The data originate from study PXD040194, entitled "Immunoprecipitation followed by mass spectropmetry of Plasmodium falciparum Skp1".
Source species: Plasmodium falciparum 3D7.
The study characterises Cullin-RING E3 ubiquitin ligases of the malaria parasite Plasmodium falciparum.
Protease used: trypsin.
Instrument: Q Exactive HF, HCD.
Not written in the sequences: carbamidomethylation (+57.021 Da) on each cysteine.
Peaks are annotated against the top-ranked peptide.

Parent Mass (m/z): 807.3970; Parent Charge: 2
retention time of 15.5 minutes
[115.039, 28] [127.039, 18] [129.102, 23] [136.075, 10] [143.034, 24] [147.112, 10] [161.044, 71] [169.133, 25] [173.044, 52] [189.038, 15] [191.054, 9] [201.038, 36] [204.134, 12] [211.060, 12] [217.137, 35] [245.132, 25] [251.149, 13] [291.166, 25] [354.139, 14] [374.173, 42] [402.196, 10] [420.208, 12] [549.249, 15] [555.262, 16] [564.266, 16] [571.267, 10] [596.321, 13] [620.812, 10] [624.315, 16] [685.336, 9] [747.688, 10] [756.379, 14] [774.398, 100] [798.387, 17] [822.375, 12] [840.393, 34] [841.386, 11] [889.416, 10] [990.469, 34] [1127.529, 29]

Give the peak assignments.
129.102 is y1-H2O | 147.112 is y1 | 204.134 is y2 | 217.137 is a2 | 245.132 is b2 | 251.149 is internal LH | 291.166 is y3 | 354.139 is internal HTD | 374.173 is b3 | 402.196 is y4-H2O | 420.208 is y4 | 549.249 is y5 | 555.262 is y10-H2O^2 | 564.266 is y10^2 | 571.267 is internal PKEES | 596.321 is a5 | 620.812 is y11^2 | 624.315 is b5 | 685.336 is y12^2 | 756.379 is y7-H2O | 774.398 is y7 | 798.387 is p-H2O^2 | 822.375 is b7-H2O | 840.393 is b7 | 889.416 is y8 | 990.469 is y9 | 1127.529 is y10

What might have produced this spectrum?
LMELHTDPKEESGK
P(correct): 0.99

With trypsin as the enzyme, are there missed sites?
1: after K9.

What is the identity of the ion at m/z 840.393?
m/z 840.393: b7, the first 7 residues (LMELHTD), charge 1+.

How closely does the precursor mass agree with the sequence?
The mass error is +1.7 ppm, as the calculated m/z is 807.3956.

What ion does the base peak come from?
Peak m/z 774.398 -> y7: the last 7 residues (PKEESGK), charge 1+.